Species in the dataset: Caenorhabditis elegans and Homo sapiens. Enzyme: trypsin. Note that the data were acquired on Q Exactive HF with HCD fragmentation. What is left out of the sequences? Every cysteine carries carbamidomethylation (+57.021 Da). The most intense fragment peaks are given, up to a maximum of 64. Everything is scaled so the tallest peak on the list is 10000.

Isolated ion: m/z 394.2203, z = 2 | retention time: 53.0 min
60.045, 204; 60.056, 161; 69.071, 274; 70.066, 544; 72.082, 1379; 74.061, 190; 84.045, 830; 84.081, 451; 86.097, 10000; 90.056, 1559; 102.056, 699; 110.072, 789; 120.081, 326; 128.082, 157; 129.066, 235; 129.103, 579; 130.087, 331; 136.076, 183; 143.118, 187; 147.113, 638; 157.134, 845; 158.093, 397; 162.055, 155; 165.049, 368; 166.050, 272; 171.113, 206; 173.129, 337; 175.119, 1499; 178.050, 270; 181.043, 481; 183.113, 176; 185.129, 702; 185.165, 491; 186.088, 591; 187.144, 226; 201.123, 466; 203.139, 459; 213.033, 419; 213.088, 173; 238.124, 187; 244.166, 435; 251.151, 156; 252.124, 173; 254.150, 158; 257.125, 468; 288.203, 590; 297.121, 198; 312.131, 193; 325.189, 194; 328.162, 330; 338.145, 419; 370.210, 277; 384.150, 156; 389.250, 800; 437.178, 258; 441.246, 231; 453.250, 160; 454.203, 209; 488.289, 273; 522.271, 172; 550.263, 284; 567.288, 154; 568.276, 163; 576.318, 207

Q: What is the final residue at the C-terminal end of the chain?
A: Alanine, written A.

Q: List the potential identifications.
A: IAANAGSIA (0.98)

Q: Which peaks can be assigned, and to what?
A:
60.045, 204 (immonium S); 60.056, 161 (?); 69.071, 274 (?); 70.066, 544 (?); 72.082, 1379 (?); 74.061, 190 (?); 84.045, 830 (?); 84.081, 451 (?); 86.097, 10000 (immonium L/I); 90.056, 1559 (y_1); 102.056, 699 (?); 110.072, 789 (?); 120.081, 326 (?); 128.082, 157 (?); 129.066, 235 (internal-AG); 129.103, 579 (?); 130.087, 331 (?); 136.076, 183 (?); 143.118, 187 (?); 147.113, 638 (?); 157.134, 845 (a_2); 158.093, 397 (internal-AN-CO); 162.055, 155 (?); 165.049, 368 (?); 166.050, 272 (?); 171.113, 206 (?); 173.129, 337 (internal-SI-CO); 175.119, 1499 (?); 178.050, 270 (?); 181.043, 481 (?); 183.113, 176 (internal-SI-H2O); 185.129, 702 (b_2); 185.165, 491 (?); 186.088, 591 (internal-AN); 187.144, 226 (?); 201.123, 466 (internal-SI); 203.139, 459 (y_2); 213.033, 419 (?); 213.088, 173 (?); 238.124, 187 (?); 244.166, 435 (?); 251.151, 156 (?); 252.124, 173 (?); 254.150, 158 (?); 257.125, 468 (internal-AAN); 288.203, 590 (?); 297.121, 198 (?); 312.131, 193 (?); 325.189, 194 (?); 328.162, 330 (internal-AANA); 338.145, 419 (?); 370.210, 277 (b_4); 384.150, 156 (?); 389.250, 800 (?); 437.178, 258 (?); 441.246, 231 (b_5); 453.250, 160 (?); 454.203, 209 (?); 488.289, 273 (?); 522.271, 172 (?); 550.263, 284 (?); 567.288, 154 (b_7-H2O); 568.276, 163 (b_7-NH3); 576.318, 207 (?)

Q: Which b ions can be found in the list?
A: b2, b4 and b5.